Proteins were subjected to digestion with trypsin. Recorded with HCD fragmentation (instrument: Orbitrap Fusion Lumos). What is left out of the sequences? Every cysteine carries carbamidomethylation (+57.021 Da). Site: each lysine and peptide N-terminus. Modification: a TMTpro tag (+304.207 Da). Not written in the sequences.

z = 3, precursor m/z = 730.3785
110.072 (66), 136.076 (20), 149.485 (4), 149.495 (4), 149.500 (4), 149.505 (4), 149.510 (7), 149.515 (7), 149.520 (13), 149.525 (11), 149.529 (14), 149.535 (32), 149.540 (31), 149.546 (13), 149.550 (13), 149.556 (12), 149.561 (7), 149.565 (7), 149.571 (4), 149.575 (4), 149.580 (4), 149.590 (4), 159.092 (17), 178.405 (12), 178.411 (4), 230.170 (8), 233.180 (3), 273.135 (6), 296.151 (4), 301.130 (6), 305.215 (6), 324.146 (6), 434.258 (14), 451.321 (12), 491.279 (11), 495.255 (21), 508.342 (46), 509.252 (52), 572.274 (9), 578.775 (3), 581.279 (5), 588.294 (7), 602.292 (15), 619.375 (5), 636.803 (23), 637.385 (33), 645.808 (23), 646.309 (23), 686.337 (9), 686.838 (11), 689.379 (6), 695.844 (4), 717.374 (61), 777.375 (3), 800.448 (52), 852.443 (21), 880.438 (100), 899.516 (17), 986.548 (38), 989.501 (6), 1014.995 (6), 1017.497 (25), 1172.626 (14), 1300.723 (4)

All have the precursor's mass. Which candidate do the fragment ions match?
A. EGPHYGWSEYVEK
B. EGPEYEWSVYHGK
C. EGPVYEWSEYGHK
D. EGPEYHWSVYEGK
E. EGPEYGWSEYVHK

Candidate D, EGPEYHWSVYEGK.

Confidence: 99%
Annotated peaks: 110.072: Imm-H, 136.076: Imm-Y, 159.092: Imm-W, 273.135: int. YH-28, 296.151: int. HW-28, 301.130: int. YH, 305.215: whole tag, 324.146: int. HW, 434.258: b1, 451.321: y1, 491.279: b2, 508.342: y2, 509.252: b6(2+), 602.292: b7(2+), 619.375: y3-18, 636.803: b8-18(2+), 637.385: y3, 645.808: b8(2+), 646.309: b8(2+)+i, 686.337: b9-18(2+), 686.838: b9-18(2+)+i, 689.379: a4, 717.374: b4, 800.448: y4, 852.443: a5, 880.438: b5, 899.516: y5, 986.548: y6, 989.501: a6, 1017.497: b6, 1172.626: y7